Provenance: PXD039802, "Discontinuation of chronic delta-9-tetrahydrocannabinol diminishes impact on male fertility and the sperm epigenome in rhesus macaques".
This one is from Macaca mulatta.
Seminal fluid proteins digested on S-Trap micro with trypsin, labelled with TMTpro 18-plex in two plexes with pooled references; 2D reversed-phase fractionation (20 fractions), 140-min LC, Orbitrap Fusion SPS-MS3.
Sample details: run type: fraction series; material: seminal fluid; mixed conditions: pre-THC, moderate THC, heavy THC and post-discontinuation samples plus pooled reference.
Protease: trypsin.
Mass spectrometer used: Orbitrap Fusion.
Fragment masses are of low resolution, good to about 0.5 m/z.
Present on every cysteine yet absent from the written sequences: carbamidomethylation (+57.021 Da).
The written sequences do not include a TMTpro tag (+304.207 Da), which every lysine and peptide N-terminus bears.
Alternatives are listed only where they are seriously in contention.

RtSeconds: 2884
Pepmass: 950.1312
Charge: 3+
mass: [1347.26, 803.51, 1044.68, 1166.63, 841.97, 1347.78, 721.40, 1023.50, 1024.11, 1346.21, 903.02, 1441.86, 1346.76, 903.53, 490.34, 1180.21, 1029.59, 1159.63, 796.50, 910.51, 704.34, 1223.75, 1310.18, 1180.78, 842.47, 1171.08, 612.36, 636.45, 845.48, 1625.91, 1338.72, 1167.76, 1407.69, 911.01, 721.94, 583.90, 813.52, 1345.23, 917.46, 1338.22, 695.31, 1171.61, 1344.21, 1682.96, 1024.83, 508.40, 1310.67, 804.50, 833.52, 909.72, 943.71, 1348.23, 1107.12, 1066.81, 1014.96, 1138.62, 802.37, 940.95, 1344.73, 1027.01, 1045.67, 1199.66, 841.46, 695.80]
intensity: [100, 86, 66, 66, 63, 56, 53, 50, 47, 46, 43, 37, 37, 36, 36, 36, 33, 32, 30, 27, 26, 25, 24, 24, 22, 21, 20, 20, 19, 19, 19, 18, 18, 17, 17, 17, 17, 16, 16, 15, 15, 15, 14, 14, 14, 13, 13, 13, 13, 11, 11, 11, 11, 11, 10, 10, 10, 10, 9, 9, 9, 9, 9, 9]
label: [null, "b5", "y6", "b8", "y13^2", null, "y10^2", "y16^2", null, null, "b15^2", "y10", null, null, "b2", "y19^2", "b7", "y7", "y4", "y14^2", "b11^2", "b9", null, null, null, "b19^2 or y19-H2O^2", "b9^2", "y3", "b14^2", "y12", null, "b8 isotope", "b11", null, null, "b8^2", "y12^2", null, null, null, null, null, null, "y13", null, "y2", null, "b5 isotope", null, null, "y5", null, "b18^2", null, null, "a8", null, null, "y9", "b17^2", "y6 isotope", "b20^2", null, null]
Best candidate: GQPSEPEHGPSPGQDTFCQGK
How sure: near certain
Modifications: only the fixed ones; Mass error: -0.9 ppm; Bonds covered: 14 of 20; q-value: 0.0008; Residues whose order the peaks leave open: G1-Q2, P3-E5, P6-E7, P10-S11, G13-Q14